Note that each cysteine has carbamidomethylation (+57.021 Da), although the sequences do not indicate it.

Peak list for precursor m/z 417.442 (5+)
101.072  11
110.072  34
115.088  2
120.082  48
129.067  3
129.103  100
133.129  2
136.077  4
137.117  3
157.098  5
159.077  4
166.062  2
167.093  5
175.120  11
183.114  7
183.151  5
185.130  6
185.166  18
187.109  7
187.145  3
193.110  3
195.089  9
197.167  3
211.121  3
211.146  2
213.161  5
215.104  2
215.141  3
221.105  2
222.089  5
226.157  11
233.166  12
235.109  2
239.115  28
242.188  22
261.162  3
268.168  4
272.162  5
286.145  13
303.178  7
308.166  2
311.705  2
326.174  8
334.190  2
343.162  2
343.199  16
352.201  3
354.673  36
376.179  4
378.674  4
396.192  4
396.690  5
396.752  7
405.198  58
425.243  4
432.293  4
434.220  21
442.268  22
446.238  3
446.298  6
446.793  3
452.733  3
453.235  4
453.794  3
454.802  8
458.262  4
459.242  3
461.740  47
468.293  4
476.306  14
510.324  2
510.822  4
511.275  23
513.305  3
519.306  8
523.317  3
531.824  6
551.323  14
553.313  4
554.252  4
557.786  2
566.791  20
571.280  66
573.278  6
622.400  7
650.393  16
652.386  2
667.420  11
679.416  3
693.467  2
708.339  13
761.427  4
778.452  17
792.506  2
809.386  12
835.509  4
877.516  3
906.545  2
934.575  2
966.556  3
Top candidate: [+43.0058]-LKPKPIDVQVITHHMQR (99%)
Mods: carbamylation on the N-terminus
Formula: C92H155N29O24S
Monoisotopic mass: 2082.1520 Da
Share of listed intensity explained: 68%
Bonds covered: 11 of 16
Protein match: Actin-related protein 3 (ACTR3, P61158)
Residues: 358-374
Stretches of unproven order: K2-D7
Peak identities:
101.072  imm Q
110.072  imm H
129.103  a1+
157.098  b1+
175.120  y1+
183.114  b3-NH3++
183.151  int PI-CO
185.166  int VI-CO
187.109  int DV-CO
187.145  int IT-CO
211.121  int TH-CO
211.146  int PI
213.161  int VI
215.104  int DV
215.141  int IT
221.105  int TH-H2O
226.157  int KP
239.115  int TH
268.168  b2-NH3+
286.145  y4++
303.178  y2+
308.166  y7+++
326.174  int PID
334.190  int ITH-H2O
343.162  int DVQ
352.201  int ITH
354.673  y5++
396.192  y6-H2O++
405.198  y6++
425.243  int PIDV
434.220  y3+
442.268  int QVIT
452.733  y7-H2O++
453.235  y7-H2O++ M+1
461.740  y7++
511.275  y8++
531.824  b9++
551.323  int PKPID
554.252  y4-NH3+
566.791  y9-NH3++
571.280  y4+
650.393  int PKPIDV
679.416  b12-H2O++
708.339  y5+
809.386  y6+
835.509  b7+
934.575  b8+

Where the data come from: Sample from Homo sapiens. The digesting enzyme was trypsin. The peptide ions were fragmented by HCD.